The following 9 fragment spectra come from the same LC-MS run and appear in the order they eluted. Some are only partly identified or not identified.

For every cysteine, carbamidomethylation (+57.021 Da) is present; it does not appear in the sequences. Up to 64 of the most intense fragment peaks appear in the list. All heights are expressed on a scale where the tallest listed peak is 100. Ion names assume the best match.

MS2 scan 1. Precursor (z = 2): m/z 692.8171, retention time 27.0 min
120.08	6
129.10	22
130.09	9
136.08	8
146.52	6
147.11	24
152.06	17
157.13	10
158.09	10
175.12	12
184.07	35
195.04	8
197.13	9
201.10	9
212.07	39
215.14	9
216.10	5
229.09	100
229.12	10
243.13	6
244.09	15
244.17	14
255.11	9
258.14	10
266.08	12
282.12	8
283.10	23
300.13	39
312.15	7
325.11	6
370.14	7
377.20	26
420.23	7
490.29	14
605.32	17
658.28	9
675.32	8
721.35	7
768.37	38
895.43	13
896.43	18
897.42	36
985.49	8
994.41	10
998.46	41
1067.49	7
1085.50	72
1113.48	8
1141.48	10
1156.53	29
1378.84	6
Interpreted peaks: no assignments
Top hit: no peptide assigned

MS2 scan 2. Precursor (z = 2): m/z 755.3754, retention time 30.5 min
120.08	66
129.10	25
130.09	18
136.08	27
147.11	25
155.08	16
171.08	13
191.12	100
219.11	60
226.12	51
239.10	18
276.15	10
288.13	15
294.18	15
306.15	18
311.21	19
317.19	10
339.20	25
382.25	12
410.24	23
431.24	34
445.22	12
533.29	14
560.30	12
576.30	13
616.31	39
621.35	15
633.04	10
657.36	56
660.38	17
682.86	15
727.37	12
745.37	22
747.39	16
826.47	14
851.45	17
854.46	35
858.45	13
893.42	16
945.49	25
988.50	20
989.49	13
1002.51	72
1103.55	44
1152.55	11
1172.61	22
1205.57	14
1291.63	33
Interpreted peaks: 147.11 is y1 +K; 294.18 is y2 +F; 431.24 is y3 +H; 745.37 is y6 +EGQ; 858.45 is y7 +L; 945.49 is y8 +S; 1002.51 is y9 +G; 1103.55 is y10 +T; 1291.63 is y12 +ST; 219.11 is b2 +AF; 306.15 is b3 +S; 129.10 is y1-18; 130.09 is y1-17; 288.13 is b3-18; 191.12 is a2; 120.08 is imm(F)
Top hit: AFSTTGSLEGQHFK, 0.99
Chemical formula: C67H100N18O22 | Backbone bonds with an ion: 10 of 13 | Cleavage: one end was not made by the enzyme

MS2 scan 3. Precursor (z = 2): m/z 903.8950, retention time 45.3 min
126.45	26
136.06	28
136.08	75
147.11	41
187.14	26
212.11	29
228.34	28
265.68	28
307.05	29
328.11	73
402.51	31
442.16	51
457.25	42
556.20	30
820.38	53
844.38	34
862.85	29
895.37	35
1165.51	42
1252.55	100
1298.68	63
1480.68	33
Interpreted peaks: no assignments
Top hit: no peptide assigned

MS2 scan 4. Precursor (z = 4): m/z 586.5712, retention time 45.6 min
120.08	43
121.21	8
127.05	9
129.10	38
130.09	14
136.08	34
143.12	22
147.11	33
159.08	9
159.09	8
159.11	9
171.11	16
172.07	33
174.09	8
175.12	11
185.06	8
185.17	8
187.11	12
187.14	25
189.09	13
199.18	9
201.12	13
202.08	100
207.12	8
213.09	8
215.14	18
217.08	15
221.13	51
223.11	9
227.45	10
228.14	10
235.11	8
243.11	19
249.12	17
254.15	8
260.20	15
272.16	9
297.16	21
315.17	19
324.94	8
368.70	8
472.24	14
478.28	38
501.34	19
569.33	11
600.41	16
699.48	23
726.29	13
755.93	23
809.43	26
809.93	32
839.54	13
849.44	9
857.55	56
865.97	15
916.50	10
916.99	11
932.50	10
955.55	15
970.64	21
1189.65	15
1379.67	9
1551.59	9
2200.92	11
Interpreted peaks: 147.11 is y1 +K; 260.20 is y2 +I; 159.11 is y3^2 +G; 1189.65 is y11; 809.43 is y15^2; 865.97 is y16^2 +L; 172.07 is b2 +GN; 243.11 is b3 +A; 129.10 is y1-18; 130.09 is y1-17; 120.08 is imm(F); 809.93 is y15^2+i
Top hit: GNAVGLTLGFSHPVEHELPAGIK, 0.90
Chemical formula: C106H167N29O31 | Backbone bonds with an ion: 8 of 22

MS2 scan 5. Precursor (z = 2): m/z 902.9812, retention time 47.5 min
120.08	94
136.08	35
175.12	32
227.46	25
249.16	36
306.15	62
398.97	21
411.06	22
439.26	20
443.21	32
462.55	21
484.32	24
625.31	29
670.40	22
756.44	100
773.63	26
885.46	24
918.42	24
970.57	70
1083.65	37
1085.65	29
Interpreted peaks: 175.12 is y1 +R; 484.32 is y4 +PLV; 756.44 is y7 +GNT; 970.57 is y9 +TI; 1083.65 is y10 +L; 918.42 is b8-18; 249.16 is a2; 136.08 is imm(Y)
Top hit: IYEDNSLTIGNTPLVR, 0.90
Chemical formula: C79H129N21O27 | Backbone bonds with an ion: 5 of 15

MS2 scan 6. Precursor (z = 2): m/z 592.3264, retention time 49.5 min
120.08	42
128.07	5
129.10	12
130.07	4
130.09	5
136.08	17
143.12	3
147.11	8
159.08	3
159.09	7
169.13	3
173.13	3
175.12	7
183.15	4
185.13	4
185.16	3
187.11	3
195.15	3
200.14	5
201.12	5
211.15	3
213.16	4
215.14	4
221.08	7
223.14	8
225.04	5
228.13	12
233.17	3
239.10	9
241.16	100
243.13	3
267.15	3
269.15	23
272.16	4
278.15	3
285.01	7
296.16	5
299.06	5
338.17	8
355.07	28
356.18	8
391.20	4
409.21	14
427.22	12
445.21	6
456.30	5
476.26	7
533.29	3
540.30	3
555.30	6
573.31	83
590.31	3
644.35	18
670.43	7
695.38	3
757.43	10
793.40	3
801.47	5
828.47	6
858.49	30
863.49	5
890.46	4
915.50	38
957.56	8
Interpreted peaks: 147.11 is y1 +K; 278.15 is y2 +M; 476.26 is y4 +PT; 573.31 is y5 +P; 644.35 is y6 +A; 757.43 is y7 +L; 828.47 is y8 +A; 915.50 is y9 +S; 269.15 is b2 +(+26)-EI; 356.18 is b3 +S; 427.22 is b4 +A; 540.30 is b5 +L; 129.10 is y1-18; 130.09 is y1-17; 555.30 is y5-18; 338.17 is b3-18; 409.21 is b4-18; 128.07 is a1; 241.16 is a2; 159.08 is internal-SA; 173.13 is internal-IS-28; 185.13 is internal-AL; 201.12 is internal-IS; 272.16 is internal-ISA; 296.16 is internal-PPT
Top hit: (+26)-EISALAPPTMK, 0.90
Backbone bonds with an ion: 8 of 10

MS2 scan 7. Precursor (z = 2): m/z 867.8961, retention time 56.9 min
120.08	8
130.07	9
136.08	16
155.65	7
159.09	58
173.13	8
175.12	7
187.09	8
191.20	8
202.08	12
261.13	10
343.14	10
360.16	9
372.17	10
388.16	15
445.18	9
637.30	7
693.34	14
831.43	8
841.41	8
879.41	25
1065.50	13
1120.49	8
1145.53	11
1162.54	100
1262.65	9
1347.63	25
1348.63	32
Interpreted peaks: 175.12 is y1 +R; 879.41 is y7; 1065.50 is y8 +W; 1162.54 is y9 +P; 1347.63 is y11 +GQ; 202.08 is b2 +NS; 388.16 is b3 +W; 445.18 is b4 +G; 1145.53 is y9-17; 637.30 is y10-17^2; 372.17 is internal-WGQ; 120.08 is imm(F); 159.09 is imm(W); 1348.63 is y11+i
Top hit: NSWGQPWGE(me)NGWFR, 0.75

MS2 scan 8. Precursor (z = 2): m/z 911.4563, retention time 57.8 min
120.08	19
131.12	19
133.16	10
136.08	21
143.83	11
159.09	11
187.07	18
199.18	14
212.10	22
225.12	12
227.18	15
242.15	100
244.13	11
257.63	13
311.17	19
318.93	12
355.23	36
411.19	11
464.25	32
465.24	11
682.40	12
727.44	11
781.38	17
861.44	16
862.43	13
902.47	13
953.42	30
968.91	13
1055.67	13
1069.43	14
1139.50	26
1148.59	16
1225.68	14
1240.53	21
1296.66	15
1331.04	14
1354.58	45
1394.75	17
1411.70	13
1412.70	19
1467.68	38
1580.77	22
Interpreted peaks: 781.38 is y5; 953.42 is y7 +GD; 1139.50 is y9 +AD; 1240.53 is y10 +T; 1354.58 is y11 +N; 1467.68 is y12 +I; 1580.77 is y13 +I; 242.15 is b2 +LQ; 355.23 is b3 +I; 225.12 is b2-17; 187.07 is internal-AD; 199.18 is internal-II-28; 227.18 is internal-II; 136.08 is imm(Y); 159.09 is imm(W)
Top hit: LQIINTADGDWWYAR, 0.99
Chemical formula: C84H120N22O24 | Backbone bonds with an ion: 7 of 14

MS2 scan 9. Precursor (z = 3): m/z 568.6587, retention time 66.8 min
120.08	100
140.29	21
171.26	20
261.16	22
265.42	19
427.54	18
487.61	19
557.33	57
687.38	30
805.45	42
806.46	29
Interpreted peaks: 557.33 is y5; 805.45 is y7 +TF; 261.16 is b2 +FL; 687.38 is b6; 120.08 is imm(F)
Top hit: FLEPSLVLTFPEAIK, 0.90
Chemical formula: C83H130N16O22 | Backbone bonds with an ion: 4 of 14

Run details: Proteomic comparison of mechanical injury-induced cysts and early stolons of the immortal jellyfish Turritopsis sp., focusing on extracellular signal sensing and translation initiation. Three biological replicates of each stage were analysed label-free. The sample: organism: Turritopsis sp; material: cyst; treatment: mechanical injury. Protease for the digest: trypsin. Peptides were fragmented with HCD and the spectra were recorded on LTQ Orbitrap.